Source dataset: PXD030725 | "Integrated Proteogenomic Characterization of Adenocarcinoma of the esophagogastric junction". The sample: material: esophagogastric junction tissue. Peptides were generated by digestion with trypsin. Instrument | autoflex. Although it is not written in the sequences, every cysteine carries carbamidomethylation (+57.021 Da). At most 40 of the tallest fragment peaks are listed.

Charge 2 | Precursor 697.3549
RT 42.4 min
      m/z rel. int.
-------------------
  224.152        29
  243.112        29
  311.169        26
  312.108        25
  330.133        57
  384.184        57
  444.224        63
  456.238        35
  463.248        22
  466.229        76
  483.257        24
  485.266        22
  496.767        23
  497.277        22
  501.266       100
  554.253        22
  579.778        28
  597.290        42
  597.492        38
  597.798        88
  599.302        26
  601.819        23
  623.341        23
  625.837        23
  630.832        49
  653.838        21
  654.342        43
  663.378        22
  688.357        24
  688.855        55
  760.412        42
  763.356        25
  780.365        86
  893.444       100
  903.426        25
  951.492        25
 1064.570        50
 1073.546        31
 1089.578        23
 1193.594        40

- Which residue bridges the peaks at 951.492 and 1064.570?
  The gap amounts to 113.078; the matching residue is leucine or isoleucine (L/I) at residue mass 113.084.

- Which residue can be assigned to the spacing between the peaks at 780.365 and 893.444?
  The interval measures 113.079 and matches leucine or isoleucine (L/I), residue mass 113.084.

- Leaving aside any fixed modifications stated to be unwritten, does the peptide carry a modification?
  No.

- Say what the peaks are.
  y2 = 243.11 | b4-H2O = 384.18 | b5-H2O = 483.26 | y9^2+ = 496.77 | b5 = 501.27 | y5-H2O = 554.25 | y11^2+ = 597.29 | y12^2+ = 653.84 | prec-H2O^2+ = 688.36 | prec-NH3^2+ = 688.86 | y7 = 780.37 | y8 = 893.44 | b9 = 951.49 | b10 = 1064.57 | y11 = 1193.59

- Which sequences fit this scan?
  - SLSNVIAHEISHS (99%)

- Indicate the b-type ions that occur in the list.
  b5, b9 and b10.

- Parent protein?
  Leukotriene A-4 hydrolase (LTA4H, P09960), residues 289 to 301.